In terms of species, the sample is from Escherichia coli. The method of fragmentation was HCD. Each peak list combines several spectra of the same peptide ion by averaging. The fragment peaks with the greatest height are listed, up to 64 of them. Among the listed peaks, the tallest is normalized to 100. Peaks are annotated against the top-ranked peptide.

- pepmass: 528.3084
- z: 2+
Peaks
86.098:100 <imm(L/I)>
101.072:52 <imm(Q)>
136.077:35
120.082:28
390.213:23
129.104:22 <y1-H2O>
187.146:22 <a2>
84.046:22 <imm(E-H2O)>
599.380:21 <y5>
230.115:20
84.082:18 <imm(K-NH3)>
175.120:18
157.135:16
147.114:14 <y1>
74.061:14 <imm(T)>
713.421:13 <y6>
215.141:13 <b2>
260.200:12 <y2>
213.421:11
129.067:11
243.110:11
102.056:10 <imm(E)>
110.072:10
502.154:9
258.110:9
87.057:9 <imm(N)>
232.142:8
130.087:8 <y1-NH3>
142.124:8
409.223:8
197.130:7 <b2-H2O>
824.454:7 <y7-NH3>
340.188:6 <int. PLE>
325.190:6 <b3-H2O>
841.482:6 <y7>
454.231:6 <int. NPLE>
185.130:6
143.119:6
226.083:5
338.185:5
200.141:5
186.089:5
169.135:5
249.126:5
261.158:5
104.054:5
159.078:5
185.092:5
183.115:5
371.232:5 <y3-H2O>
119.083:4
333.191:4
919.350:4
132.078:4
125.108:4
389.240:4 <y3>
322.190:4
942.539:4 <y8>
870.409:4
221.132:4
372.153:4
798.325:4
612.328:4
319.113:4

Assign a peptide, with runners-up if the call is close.
- LTQNPLEIK | 99%

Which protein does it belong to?
Glucarate dehydratase-related protein (gudX, Q46915), residues 377 to 385.

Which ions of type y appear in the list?
y1, y2, y3, y5, y6, y7 and y8.

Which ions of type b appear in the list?
b2.